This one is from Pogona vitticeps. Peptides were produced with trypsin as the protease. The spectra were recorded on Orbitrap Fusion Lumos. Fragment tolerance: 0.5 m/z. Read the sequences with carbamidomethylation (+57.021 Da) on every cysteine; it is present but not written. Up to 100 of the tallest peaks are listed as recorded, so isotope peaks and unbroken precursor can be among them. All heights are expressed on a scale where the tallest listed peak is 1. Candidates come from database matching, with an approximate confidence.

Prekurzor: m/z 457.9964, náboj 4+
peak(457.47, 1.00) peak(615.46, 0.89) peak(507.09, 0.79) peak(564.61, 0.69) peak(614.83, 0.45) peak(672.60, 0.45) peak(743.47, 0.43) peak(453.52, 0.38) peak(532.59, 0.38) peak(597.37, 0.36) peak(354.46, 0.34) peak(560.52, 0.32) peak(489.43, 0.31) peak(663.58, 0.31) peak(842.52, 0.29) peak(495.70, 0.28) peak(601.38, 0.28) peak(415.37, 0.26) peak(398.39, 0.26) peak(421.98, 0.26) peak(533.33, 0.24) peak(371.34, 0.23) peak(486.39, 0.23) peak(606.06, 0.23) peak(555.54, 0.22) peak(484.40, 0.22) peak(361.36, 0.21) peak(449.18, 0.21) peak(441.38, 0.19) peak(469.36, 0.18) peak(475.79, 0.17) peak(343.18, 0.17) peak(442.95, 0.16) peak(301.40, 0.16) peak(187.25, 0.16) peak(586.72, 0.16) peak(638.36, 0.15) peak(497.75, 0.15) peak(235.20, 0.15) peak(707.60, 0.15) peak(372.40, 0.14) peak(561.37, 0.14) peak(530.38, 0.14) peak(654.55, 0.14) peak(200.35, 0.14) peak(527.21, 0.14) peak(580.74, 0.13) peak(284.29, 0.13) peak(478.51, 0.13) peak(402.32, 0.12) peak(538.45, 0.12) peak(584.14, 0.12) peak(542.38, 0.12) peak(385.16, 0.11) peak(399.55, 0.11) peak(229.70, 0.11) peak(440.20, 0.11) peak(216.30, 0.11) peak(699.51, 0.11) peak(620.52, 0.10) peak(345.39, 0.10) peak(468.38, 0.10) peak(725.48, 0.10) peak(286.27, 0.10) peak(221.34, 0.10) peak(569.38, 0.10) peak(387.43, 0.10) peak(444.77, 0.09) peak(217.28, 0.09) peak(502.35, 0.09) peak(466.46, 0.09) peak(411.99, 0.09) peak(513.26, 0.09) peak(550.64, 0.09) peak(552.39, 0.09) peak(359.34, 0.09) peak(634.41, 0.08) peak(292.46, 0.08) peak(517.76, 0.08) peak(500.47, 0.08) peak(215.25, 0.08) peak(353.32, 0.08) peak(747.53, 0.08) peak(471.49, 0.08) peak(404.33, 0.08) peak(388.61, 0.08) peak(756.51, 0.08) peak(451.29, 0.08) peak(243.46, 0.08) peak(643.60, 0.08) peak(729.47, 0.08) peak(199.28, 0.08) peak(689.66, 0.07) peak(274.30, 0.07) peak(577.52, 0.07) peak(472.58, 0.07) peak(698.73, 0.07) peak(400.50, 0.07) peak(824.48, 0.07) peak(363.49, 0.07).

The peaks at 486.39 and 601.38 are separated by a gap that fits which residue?
With a residue mass of 115.03, aspartate (D) matches the gap of 114.99.

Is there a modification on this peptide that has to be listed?
No, none to report.

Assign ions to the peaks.
y2+ = 284.29, b6++ or b3+ = 301.40, y3-H2O+ = 353.32, y6-H2O++ = 363.49, y3+ = 371.34, b4+ = 415.37, p-H2O++++ = 453.52, b5-H2O+ = 468.38, b5-NH3+ or y8-H2O++ = 469.36, y8++ = 478.51, y4+ = 484.40, b5+ = 486.39, y9++ = 507.09, y10++ = 564.61, b6+ = 601.38, y11++ = 614.83, y5+ = 615.46, y12++ = 672.60, y6-H2O+ = 725.48, y6+ = 743.47, y7-H2O+ = 824.48, y7+ = 842.52

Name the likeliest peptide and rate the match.
AKTNADTDGLVKMLSHK [0.99]

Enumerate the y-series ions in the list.
y2, y3, y4, y5, y6, y7, y8, y9, y10, y11 and y12.

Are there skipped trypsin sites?
Uncut after K2 and K12; total 2.

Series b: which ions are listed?
b4, b5 and b6.

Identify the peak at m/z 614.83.
m/z 614.83 is due to y11++, that is, the last 11 residues (TDGLVKMLSHK), charge 2+.